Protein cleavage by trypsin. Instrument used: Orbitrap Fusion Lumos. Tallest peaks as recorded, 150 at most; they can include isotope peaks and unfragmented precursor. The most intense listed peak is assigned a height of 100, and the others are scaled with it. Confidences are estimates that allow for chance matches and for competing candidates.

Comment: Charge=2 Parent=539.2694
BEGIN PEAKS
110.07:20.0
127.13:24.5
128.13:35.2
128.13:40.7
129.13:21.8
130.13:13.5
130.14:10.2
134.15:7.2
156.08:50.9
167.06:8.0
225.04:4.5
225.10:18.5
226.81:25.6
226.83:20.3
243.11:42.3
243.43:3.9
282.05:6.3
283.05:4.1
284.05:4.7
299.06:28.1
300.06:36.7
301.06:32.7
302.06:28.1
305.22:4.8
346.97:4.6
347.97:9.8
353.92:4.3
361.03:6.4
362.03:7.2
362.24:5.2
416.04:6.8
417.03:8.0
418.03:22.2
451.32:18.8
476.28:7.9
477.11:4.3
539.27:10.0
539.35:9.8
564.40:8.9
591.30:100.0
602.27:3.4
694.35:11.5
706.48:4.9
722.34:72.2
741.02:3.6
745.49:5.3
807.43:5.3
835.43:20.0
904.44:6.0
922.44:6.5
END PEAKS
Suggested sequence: (tmtpro)-GNDMISH
Probability: 0.99
Chemical formula: C38[13C]7H73N11[15N]2O15S | Calculated mass: 1076.5245 Da | Explained intensity: 60% | Cleavages seen: 6 of 6 | Peptide ends: one end was not made by the enzyme
Marked peaks:
- 110.07: Imm-H
- 127.13: reporter
- 128.13: reporter
- 128.13: reporter
- 129.13: reporter
- 130.13: reporter
- 130.14: reporter
- 134.15: reporter
- 156.08: y1+
- 225.10: y2-H2O+
- 243.11: y2+
- 305.22: intact tag
- 362.24: b1+
- 476.28: b2+
- 539.27: precursor++
- 591.30: b3+
- 694.35: a4+
- 722.34: b4+
- 807.43: a5+
- 835.43: b5+